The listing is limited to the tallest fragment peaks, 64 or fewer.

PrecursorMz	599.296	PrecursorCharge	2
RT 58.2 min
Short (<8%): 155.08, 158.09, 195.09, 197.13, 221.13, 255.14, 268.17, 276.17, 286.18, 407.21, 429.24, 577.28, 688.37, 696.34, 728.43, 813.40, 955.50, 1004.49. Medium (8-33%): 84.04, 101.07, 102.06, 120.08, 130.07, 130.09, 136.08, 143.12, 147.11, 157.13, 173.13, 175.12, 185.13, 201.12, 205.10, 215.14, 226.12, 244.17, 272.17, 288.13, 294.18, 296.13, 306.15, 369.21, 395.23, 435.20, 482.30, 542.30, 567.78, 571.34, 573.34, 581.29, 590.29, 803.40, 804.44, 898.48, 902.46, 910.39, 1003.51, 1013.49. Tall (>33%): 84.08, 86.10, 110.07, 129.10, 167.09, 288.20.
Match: [Carbamidomethyl]-HTVDDGLDIR
P(correct): 90%
Chemical formula: C49H80N16O19
Theoretical neutral mass: 1196.5786 Da
Explained intensity: 35%
Source protein: Cullin-associated NEDD8-dissociated protein 1 (CAND1, Q86VP6)
Location: 1073-1082
Organism: Homo sapiens
Neutral mass: 1196.577 Da
Peak labels: imm L/I at 86.10 | imm H at 110.07 | y(1)-NH3 at 158.09 | a(1) at 167.09 | y(1) at 175.12 | b(1) at 195.09 | y(2) at 288.20 | b(2) at 296.13 | y(5) at 573.34 | parent-H2O^2 at 590.29 | y(6) at 688.37 | y(7) at 803.40 | y(8) at 902.46 | b(8) at 910.39 | y(9) at 1003.51

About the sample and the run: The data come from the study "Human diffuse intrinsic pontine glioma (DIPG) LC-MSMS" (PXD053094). This one is from Homo sapiens. Cleavage enzyme: trypsin. Instrument: Q Exactive HF (fragmentation by HCD).